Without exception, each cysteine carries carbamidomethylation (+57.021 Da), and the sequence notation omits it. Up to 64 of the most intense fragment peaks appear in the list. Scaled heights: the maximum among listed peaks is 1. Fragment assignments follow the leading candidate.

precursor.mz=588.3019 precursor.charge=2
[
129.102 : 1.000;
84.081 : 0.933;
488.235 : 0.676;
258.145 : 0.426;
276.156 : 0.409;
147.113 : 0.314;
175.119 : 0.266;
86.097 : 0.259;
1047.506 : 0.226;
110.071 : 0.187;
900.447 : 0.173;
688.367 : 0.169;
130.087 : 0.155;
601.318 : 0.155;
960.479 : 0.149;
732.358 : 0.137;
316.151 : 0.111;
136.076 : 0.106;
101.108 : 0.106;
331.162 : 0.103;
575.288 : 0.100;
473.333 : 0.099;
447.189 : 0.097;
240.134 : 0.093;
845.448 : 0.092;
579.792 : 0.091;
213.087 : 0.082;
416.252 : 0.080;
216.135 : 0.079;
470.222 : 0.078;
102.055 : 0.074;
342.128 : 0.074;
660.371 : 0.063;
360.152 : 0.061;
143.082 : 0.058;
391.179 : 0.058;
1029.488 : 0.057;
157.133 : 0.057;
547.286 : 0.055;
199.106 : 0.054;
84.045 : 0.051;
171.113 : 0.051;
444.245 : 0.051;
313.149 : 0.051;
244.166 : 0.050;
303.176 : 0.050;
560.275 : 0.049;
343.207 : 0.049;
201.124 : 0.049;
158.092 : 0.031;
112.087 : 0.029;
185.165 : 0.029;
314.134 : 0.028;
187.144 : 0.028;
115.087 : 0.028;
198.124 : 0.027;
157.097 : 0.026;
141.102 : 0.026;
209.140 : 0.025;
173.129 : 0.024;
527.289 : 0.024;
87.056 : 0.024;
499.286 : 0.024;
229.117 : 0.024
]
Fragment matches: Imm-E-H2O at 84.045, Imm-K-NH3 at 84.081, Imm-L/I at 86.097, a(1)+ at 101.108, Imm-E at 102.055, y(1)-H2O+ at 129.102, y(1)-NH3+ at 130.087, y(1)+ at 147.113, b(2)-H2O+ at 198.124, b(2)-NH3+ at 199.106, int(DI-CO) at 201.124, int(PD) at 213.087, b(2)+ at 216.135, int(DI) at 229.117, y(2)-H2O+ at 258.145, y(2)+ at 276.156, b(3)-H2O+ at 313.149, b(3)-NH3+ at 314.134, int(SDI) at 316.151, b(3)+ at 331.162, int(PDE) at 342.128, y(3)+ at 391.179, a(4)+ at 416.252, b(4)+ at 444.245, int(SDIM) at 447.189, y(4)-H2O+ at 470.222, y(4)+ at 488.235, b(5)+ at 575.288, precursor-NH3++ at 579.792, y(5)+ at 601.318, a(6)+ at 660.371, b(6)+ at 688.367, y(6)+ at 732.358, y(7)+ at 845.448, b(8)+ at 900.447, y(8)+ at 960.479, b(9)+ at 1029.488, y(9)+ at 1047.506
Peptide matches:
1. KSDIMLPDEK | 99%
Modified residues: none; Matched intensity: 82%; Protein: Regulatory protein cII (Partial) (FRAAL5440, Q0REN5); Taxon: Frankia alni; Measured neutral mass: 1174.589 Da; Stretches of unproven order: none

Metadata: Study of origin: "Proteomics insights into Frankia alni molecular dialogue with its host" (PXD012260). The sample is from Frankia alni ACN14a. Experimental condition: strain: ACN14a. The proteins had been digested by trypsin. Instrument = Q Exactive.